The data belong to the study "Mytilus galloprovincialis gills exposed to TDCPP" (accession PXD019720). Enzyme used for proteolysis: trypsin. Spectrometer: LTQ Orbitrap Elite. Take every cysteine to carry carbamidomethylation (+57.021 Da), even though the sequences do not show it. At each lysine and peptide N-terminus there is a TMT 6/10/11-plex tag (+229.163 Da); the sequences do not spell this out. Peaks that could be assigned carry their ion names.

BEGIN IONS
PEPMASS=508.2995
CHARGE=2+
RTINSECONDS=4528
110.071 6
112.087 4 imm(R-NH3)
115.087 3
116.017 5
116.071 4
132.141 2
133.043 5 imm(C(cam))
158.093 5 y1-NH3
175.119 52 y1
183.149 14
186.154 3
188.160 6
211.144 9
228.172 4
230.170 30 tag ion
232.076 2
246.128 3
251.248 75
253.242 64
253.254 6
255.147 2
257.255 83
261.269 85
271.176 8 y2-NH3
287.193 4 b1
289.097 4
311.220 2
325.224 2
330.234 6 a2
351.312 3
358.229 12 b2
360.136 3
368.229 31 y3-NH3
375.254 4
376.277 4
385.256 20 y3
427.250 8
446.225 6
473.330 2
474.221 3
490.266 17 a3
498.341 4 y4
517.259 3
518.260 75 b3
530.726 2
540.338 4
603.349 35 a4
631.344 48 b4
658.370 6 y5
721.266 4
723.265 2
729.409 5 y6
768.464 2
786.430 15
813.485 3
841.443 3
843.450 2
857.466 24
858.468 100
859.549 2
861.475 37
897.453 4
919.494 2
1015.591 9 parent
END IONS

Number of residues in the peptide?
Length: 7 residues.

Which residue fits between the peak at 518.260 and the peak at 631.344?
Measured gap 113.084 versus residue mass 113.084: a match to leucine or isoleucine (L/I).

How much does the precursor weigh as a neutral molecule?
1014.584 Da, calculated as (m/z − 1.00728) × 2.

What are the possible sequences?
{"GACIPLR": "99%"}